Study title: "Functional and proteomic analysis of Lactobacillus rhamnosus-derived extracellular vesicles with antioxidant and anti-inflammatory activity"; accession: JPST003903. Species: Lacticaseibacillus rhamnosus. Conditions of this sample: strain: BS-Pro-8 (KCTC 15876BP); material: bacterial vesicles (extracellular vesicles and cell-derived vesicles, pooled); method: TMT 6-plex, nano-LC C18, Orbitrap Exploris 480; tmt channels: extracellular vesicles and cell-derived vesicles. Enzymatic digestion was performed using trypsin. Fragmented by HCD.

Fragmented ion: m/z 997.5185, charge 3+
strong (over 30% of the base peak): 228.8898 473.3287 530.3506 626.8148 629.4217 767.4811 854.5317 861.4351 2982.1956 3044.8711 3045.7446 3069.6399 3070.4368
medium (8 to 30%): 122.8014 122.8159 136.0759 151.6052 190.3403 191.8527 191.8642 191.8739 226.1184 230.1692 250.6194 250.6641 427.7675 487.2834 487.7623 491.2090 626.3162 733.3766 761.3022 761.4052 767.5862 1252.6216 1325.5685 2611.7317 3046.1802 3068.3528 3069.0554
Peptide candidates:
#1 [+229.1629]-DM[+15.9949]IGAQLNYLATADENGNPQVGPK[+229.1629] (90%)
Modified residues: a TMT 6/10/11-plex tag on the N-terminus, oxidation on M2 and a TMT 6/10/11-plex tag on K24
Molecular formula: C123[13C]8H210N32[15N]2O43S
Theoretical neutral mass: 2989.5221 Da
Error: +3.9 ppm
Matched intensity: 29%
Bond coverage: 6 of 23
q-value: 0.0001
Peak assignments:
* 136.0759 = Imm-Y
* 230.1692 = intact tag
* 427.7675 = y6^2
* 473.3287 = y2
* 530.3506 = y3
* 629.4217 = y4
* 733.3766 = b5
* 854.5317 = y6
* 861.4351 = b6